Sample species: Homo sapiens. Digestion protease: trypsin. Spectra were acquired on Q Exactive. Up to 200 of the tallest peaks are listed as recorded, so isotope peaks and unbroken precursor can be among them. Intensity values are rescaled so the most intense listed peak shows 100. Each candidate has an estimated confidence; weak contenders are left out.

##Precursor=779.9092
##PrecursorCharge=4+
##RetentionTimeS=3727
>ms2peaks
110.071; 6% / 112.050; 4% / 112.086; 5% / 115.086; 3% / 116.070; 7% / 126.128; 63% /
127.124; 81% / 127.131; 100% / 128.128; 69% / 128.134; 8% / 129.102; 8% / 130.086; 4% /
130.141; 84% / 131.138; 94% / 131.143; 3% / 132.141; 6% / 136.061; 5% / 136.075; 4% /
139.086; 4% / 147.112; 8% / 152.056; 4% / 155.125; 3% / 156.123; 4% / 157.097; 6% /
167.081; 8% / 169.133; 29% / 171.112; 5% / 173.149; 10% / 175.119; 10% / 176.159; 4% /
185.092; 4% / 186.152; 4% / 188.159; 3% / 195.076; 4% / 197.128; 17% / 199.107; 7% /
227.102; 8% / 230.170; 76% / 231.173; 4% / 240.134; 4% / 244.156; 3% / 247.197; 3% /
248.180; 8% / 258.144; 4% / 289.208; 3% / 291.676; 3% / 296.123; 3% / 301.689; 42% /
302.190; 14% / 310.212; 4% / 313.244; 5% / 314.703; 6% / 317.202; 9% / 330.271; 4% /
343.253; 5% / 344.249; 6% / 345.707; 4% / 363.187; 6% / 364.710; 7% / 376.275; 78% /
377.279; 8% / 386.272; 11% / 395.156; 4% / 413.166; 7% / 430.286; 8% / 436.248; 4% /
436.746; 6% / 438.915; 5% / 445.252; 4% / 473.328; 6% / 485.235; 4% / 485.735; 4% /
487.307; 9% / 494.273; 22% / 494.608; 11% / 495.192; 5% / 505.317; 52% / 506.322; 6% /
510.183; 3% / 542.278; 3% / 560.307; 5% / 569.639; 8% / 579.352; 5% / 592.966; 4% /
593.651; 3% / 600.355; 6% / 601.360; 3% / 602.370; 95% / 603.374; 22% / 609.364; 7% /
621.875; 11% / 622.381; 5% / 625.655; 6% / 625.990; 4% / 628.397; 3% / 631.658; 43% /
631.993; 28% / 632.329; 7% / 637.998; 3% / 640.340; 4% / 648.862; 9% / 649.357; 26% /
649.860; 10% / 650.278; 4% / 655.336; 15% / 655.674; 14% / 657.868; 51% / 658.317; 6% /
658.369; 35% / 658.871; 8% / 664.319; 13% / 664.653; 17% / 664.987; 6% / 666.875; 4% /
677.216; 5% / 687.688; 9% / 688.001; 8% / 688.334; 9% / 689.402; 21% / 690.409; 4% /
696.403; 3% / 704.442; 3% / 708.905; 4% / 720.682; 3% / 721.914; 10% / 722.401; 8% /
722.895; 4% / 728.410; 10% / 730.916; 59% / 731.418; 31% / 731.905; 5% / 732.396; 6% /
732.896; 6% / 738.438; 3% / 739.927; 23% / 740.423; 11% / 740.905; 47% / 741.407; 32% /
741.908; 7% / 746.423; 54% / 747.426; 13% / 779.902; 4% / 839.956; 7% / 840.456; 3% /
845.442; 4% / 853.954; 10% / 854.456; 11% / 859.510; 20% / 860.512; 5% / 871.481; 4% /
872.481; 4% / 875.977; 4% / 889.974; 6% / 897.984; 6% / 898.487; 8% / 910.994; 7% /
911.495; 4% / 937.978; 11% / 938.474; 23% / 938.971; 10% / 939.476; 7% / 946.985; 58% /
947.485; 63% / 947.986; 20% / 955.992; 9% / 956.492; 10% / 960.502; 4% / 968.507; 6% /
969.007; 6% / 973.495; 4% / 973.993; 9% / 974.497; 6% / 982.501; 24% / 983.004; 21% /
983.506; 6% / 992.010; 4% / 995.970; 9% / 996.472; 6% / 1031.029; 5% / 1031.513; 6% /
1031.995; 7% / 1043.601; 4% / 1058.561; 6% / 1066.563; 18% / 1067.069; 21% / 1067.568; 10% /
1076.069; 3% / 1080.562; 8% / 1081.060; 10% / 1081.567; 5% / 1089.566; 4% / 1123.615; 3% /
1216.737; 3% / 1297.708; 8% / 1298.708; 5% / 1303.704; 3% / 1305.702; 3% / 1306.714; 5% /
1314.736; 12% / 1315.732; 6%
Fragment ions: y1 = 376.28; y2 = 505.32; y3 = 602.37; y3^2 = 301.69; y4 = 689.40; y5 = 746.42; y6 = 859.51; b1 = 386.27; b3 = 628.40; b3^2 = 314.70; b7 = 1043.60; b8^2 = 600.36; b9 = 1314.74; b9^2 = 657.87; b9^3 = 438.92; b15^2 = 995.97; b15^3 = 664.32; b16^3 = 688.00; y2-H2O = 487.31; y2-H2O^2 = 244.16; y5-H2O = 728.41; y5-H2O^2 = 364.71; b4-H2O = 738.44; b9-NH3 = 1297.71; b9-H2O^2 = 648.86; b9-NH3^2 = 649.36; b11-H3PO4^2 = 740.91; b13-H3PO4^2 = 853.95; b15-H3PO4^2 = 946.99; b16-H3PO4^2 = 982.50; b17-H3PO4^2 = 1031.03; b18-H3PO4^2 = 1080.56; parent^4 = 779.90; internal SP-CO = 157.10; internal SP-H2O = 167.08; internal PV-CO = 169.13; internal LG = 171.11; internal SP = 185.09; internal PV = 197.13; internal PE-CO = 199.11; internal PE = 227.10; internal LGS-H2O = 240.13; internal LGS = 258.14; internal PVL = 310.21; internal PEAD = 413.17; internal PS(+79.97)PEAD = 677.22; imm(R-NH3) = 112.09; intact tag = 230.17; tag reporter = 126.13; tag reporter = 127.12; tag reporter = 127.13; tag reporter = 128.13; tag reporter = 128.13; tag reporter = 130.14; tag reporter = 131.14; tag reporter = 131.14; tag reporter iso1 = 132.14; intact tag iso1 = 231.17; y3^2 iso1 = 302.19; y1 iso1 = 377.28; y2 iso1 = 506.32; y3 iso1 = 603.37; b9-NH3^2 iso1 = 649.86; b9^2 iso1 = 658.37; b9^2 iso2 = 658.87; b15^3 iso1 = 664.65; b15^3 iso2 = 664.99; b16^3 iso1 = 688.33; y4 iso1 = 690.41; b11-H3PO4^2 iso1 = 741.41; b11-H3PO4^2 iso2 = 741.91; y5 iso1 = 747.43; b13-H3PO4^2 iso1 = 854.46; y6 iso1 = 860.51; b15-H3PO4^2 iso1 = 947.49; b15-H3PO4^2 iso2 = 947.99; b16-H3PO4^2 iso1 = 983.00; b16-H3PO4^2 iso2 = 983.51; b15^2 iso1 = 996.47; b18-H3PO4^2 iso1 = 1081.06; b18-H3PO4^2 iso2 = 1081.57; b9-NH3 iso1 = 1298.71; b9 iso1 = 1315.73
Peptide call: (+229.16)-RLEQTSVRDPS(+79.97)PEADAPVLGSPEK(+229.16)
ID confidence: 0.99
Mods: a TMT 6/10/11-plex tag on the N-terminus, phosphorylation on S11 and a TMT 6/10/11-plex tag on K24 | Intensity explained: 67% | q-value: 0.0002 | Organism: Homo sapiens | Precursor neutral mass: 3115.608 Da